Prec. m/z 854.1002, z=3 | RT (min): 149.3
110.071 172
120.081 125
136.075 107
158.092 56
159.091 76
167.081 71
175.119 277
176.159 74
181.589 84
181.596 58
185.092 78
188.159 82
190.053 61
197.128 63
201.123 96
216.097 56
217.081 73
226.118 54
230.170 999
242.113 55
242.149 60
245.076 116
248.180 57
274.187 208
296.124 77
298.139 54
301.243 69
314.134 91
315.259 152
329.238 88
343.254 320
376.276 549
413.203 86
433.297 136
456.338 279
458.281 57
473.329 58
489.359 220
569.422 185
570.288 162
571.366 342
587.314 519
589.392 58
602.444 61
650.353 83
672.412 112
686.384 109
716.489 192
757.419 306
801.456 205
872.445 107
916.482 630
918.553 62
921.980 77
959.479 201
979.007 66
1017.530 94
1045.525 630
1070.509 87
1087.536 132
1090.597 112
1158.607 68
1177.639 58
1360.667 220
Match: [+229.1629]-LLDTEDELSDIQSDAVPSEVR
Reliability: 99%
PTMs: a TMT 6/10/11-plex tag on the N-terminus; Molecular formula: C105[13C]4H179N26[15N]O43; Mass error: +1.3 ppm; Matched intensity: 69%; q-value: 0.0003; Measured neutral mass: 2559.279 Da
Peak labels:
- tag ion, 230.170
- b6, 916.482
- b7, 1045.525
- y5, 587.314
- b3, 571.366
- b1, 343.254
- y7, 757.419
- b2, 456.338
- y1, 175.119
- b10, 1360.667
- y2, 274.187
- b5, 801.456
- y9, 959.479
- y5-NH3, 570.288
- a1, 315.259
- y10, 1087.536
- int. ED, 245.076
- b4, 672.412
- y6, 686.384
- y8, 872.445
- int. LS, 201.123
- a7, 1017.530
- int. PSE, 314.134
- y10-NH3, 1070.509
- int. VPSE, 413.203
- int. PS, 185.092
- int. PSE-H2O, 296.124
- int. DT, 217.081
- int. PS-H2O, 167.081
- b8, 1158.607
- int. VP, 197.128
- int. IQ, 242.149
- int. QS, 216.097
- y1-NH3, 158.092

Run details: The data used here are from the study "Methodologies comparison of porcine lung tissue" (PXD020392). The sample derives from Sus scrofa domesticus. Recorded for this sample: material: lung tissue; tmt mix: control and hydrogen sulfide inhalation lung samples; fraction: fraction 4. Peptides were generated by digestion with trypsin. Fragmentation by HCD; spectra measured on Orbitrap Fusion Lumos.